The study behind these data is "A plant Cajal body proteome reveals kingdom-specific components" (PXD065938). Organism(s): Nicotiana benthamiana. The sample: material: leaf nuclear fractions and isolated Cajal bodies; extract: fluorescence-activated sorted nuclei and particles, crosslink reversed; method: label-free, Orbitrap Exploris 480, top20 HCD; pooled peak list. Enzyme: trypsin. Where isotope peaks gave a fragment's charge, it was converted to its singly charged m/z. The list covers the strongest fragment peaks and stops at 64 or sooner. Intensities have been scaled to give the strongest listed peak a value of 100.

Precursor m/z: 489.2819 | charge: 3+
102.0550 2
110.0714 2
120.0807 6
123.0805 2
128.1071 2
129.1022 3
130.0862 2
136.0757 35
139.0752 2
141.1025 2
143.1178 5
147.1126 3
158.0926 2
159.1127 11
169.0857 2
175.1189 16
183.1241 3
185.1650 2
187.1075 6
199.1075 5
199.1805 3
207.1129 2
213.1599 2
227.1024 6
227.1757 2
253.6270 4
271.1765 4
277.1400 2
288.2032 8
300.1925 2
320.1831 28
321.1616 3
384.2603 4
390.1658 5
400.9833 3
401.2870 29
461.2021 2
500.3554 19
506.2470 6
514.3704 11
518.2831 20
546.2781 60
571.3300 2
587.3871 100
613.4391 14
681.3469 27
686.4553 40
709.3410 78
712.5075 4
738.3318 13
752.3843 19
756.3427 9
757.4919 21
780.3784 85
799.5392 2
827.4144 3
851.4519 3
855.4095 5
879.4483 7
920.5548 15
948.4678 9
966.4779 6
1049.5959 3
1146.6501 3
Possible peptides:
1. [+26.0157]-RHPEYAVSVLLR, 90%
Modifications: an acetaldehyde adduct on the N-terminus
Explained intensity: 86%
Cleavages seen: 11 of 11
Measured neutral mass: 1464.824 Da
Order not shown by the fragments: none
Fragment assignments: y5 at 587.39, b6 at 780.38, b5 at 709.34, b4 at 546.28, y6 at 686.46, immonium Y at 136.08, y3 at 401.29, b2 at 320.18, a5 at 681.35, y7 at 757.49, a4 at 518.28, a6 at 752.38, y4 at 500.36, y1 at 175.12, y8 at 920.55, int. VS-CO at 159.11, b8-H2O at 948.47, y2 at 288.20, b7 at 879.45, int. PE at 227.10, b8 at 966.48, int. VS at 187.11, int. PEY at 390.17, int. PE-CO at 199.11, y2-NH3 at 271.18, y3-NH3 at 384.26, int. LL-CO at 199.18, y10 at 1146.65, b1 at 183.12, a7 at 851.45, y9 at 1049.60, immonium H at 110.07, int. SVL at 300.19, int. VL-CO at 185.17, int. PEYA at 461.20, int. LL at 227.18, int. VL at 213.16, immonium E at 102.06, y1-NH3 at 158.09